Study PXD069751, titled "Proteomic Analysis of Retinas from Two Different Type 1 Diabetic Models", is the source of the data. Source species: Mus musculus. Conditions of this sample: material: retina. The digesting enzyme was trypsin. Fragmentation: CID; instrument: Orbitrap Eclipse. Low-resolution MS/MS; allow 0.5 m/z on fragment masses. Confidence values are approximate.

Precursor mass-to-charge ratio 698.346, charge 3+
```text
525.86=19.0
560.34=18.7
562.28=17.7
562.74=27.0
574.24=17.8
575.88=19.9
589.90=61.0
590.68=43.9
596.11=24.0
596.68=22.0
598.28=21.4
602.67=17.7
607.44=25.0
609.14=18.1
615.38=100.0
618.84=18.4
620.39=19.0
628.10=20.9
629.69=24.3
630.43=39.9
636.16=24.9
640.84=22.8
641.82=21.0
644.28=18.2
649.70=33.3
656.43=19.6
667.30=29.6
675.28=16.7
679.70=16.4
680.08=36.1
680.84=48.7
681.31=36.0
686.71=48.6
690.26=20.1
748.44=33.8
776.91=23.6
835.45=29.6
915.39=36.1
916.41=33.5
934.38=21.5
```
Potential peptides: {"SAQLQHAVQSQGFIGYCQK": "toss-up, 60%"}
Observed mass: 2092.016 Da
Annotation: 598.28 y5 | 915.39 y8 | 679.70 y12 2+ | 835.45 b8 | 525.86 b10 2+ | 589.90 b11 2+ | 748.44 b14 2+ | 776.91 b15 2+